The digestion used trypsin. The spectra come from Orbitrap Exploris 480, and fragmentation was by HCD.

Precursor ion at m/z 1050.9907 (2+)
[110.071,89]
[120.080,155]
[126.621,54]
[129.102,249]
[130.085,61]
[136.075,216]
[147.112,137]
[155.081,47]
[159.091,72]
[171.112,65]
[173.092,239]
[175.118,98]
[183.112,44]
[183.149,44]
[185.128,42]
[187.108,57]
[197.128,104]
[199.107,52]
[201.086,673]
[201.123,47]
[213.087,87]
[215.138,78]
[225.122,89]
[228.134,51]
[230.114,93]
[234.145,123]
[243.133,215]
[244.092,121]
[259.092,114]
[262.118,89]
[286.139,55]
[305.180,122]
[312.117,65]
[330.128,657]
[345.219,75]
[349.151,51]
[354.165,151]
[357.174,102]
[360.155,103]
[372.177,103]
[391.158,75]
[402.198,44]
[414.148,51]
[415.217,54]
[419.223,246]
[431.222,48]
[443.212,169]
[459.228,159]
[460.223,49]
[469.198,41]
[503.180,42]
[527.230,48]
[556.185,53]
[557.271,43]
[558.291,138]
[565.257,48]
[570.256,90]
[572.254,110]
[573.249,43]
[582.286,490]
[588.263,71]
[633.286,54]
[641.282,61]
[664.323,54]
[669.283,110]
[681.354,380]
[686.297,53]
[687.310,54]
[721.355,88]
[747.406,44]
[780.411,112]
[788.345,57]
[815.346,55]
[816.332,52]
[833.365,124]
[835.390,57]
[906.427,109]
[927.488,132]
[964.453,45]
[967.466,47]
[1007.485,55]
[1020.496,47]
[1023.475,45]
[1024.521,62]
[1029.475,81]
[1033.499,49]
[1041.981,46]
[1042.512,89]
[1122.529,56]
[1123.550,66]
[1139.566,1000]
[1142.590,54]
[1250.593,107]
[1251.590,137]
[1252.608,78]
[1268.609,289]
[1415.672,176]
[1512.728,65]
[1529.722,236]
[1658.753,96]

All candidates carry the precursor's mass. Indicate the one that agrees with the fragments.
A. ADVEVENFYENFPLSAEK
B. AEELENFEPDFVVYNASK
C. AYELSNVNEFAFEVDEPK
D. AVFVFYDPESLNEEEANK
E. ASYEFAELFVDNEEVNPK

AEELENFEPDFVVYNASK, option B.

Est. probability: 0.99
Peak identities: imm F (120.08); y_1-18 (129.10); y_1-17 (130.09); imm Y (136.08); y_1 (147.11); a_2 (173.09); b_2 (201.09); int. PD (213.09); int. EL-28 (215.14); int. EL-18 (225.12); y_2 (234.15); int. EL (243.13); int. EN (244.09); int. EE (259.09); int. NF (262.12); y_3 (305.18); b_3-18 (312.12); b_3 (330.13); int. YNA (349.15); int. EEL-18 (354.17); int. LEN (357.17); int. PDF (360.16); int. EEL (372.18); int. ENF (391.16); y_4-17 (402.20); a_4 (415.22); y_4 (419.22); b_4 (443.21); int. PDFVV (558.29); y_5-17 (565.26); b_5 (572.25); y_5 (582.29); y_6-17 (664.32); y_6 (681.35); b_6 (686.30); int. PDFVVY (721.36); b_7-18 (815.35); b_7-17 (816.33); b_7 (833.37); y_8 (927.49); p-18^2 (1041.98); y_9 (1042.51); y_10 (1139.57); y_11-18 (1250.59); y_11-17 (1251.59); y_11 (1268.61); y_12 (1415.67); y_13 (1529.72); y_14 (1658.75)